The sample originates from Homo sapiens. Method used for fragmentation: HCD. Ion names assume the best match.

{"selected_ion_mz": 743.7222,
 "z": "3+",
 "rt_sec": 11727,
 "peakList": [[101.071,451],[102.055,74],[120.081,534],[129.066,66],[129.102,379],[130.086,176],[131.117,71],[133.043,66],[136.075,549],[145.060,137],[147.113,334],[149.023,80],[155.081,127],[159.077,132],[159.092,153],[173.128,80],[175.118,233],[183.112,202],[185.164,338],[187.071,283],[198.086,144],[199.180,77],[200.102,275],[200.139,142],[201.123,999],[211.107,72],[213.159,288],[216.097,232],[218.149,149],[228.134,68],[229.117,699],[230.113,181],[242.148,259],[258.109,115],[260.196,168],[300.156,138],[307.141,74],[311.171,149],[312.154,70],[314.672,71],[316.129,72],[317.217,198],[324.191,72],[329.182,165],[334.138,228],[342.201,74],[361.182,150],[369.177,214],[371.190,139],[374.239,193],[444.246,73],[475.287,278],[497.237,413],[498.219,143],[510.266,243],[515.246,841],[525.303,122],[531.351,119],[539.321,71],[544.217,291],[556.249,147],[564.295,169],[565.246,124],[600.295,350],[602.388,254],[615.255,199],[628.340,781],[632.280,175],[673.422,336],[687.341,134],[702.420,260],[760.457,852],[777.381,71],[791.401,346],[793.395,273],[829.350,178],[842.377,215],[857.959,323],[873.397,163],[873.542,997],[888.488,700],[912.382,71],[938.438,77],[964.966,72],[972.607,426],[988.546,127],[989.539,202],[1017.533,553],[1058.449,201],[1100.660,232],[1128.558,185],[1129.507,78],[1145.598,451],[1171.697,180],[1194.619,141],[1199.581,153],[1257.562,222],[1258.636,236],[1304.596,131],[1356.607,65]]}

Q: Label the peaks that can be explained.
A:
147.113 y1 +K
218.149 y2 +A
317.217 y3 +V
531.351 y5 +TI
602.388 y6 +A
673.422 y7 +A
760.457 y8 +S
873.542 y9 +L
972.607 y10 +V
1100.660 y11 +Q
1171.697 y12 +A
857.959 y17²⁺
216.097 b2 +QS
329.182 b3 +L
515.246 b5 +GE
829.350 b8 +PGC[+57.0215]
1058.449 b10 +TQ
1129.507 b11 +A
1257.562 b12 +Q
1356.607 b13 +V
129.102 y1-H2O
130.086 y1-NH3
200.139 y2-H2O
201.123 y2-NH3
198.086 b2-H2O
311.171 b3-H2O
312.154 b3-NH3
369.177 b4-NH3
497.237 b5-H2O
498.219 b5-NH3
912.382 b9-H2O
101.071 a1
230.113 internal-SAA
300.156 internal-LGE
544.217 internal-PGC[+57.0215]TQ
615.255 internal-PGC[+57.0215]TQA
102.055 imm. E
133.043 imm. C(cam)

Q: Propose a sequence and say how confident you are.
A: QSLGEPGC[+57.0215]TQAQVLSAATIVAK
Probability correct: 0.99

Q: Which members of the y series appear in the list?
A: y1, y2, y3, y5, y6, y7, y8, y9, y10, y11, y12 and y17.

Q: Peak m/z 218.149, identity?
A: That's y2 at m/z 218.149, in other words the last 2 residues (AK), charge 1+.

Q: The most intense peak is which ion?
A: Identity of m/z 201.123: y2-NH3 - the last 2 residues (AK), charge 1+ after loss of ammonia.